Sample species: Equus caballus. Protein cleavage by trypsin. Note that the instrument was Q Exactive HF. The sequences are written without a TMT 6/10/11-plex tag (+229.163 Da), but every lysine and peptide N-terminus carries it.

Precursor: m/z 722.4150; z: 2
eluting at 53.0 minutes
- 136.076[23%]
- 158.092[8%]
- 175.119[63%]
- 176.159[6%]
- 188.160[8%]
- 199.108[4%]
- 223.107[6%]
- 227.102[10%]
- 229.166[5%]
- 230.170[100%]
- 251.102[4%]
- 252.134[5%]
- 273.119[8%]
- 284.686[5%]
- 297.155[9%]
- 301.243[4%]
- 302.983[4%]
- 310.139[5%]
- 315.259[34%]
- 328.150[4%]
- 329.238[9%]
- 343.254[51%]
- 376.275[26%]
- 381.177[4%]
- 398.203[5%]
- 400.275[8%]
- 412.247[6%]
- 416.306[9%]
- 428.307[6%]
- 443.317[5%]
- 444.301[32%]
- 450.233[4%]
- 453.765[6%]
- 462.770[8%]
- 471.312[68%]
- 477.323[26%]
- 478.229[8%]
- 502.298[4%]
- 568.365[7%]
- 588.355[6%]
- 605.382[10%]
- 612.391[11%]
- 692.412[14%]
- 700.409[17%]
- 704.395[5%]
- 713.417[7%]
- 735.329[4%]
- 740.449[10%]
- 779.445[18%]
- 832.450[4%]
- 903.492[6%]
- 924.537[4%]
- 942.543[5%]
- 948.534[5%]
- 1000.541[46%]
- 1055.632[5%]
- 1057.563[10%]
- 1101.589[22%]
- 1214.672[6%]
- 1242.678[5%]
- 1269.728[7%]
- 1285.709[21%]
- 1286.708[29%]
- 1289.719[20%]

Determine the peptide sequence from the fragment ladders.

Since the precursor at m/z 722.4150 has charge 2+, its neutral mass is 1442.815 Da.

y ions in order from the C-terminus, measured from water plus a proton (19.018):
y1 175.119: +156.101 = R
y? 502.298: +327.179 = an unread stretch
y? 704.395: +202.097 = a gap consistent with A + M, or C + V, or T + T
y? 832.450: +128.055 = Q
y? 903.492: +71.042 = A
y? 1000.541: +97.049 = P
y? 1101.589: +101.048 = T
Last y -> MH+ (whole peptide): 342.23 = L/I with the terminal +229.16

For the b series, read from the N-terminus and start from a proton (1.007):
b1 343.254: +342.247 = L/I with the terminal +229.16
b2 444.301: +101.047 = T
b4 612.391: +168.090 = a gap consistent with A + P
b5 740.449: +128.058 = Q
b7 942.543: +202.094 = a gap consistent with A + M, or C + V, or T + T
b8 1055.632: +113.089 = L/I
b10 1269.728: +214.096 = a gap consistent with D + V
Delta mass, final b ion to full peptide (MH+ minus water): 156.08 = R

The steps fix LTPAQ{202.094}L{214.096}R, where a mass stands for residues that they leave open. L is written for L/I.

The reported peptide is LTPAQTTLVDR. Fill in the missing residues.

202.094 Da is TT, whose residues add up to 202.095.
214.096 Da is VD, whose residues add up to 214.095.
Its calculated mass is 1442.830 Da, and the precursor gives 1442.815.

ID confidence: 99%
Ion assignments:
158.092 → y1-NH3
175.119 → y1
230.170 → whole tag
273.119 → y2-NH3
297.155 → int(PAQ)
315.259 → a1
343.254 → b1
398.203 → int(TPAQ)
416.306 → a2
444.301 → b2
502.298 → y4
612.391 → b4
704.395 → y6
713.417 → precursor-H2O(2+)
740.449 → b5
832.450 → y7
903.492 → y8
924.537 → b7-H2O
942.543 → b7
1000.541 → y9
1055.632 → b8
1101.589 → y10
1269.728 → b10
Looks chimeric with: LQPPGPETSSYSSQTK (3+, m/z 722.38): y1 376.275, b2 471.312, y2 477.323, b3 568.365, y3 605.382, y4 692.412, y5 779.445, b7 948.534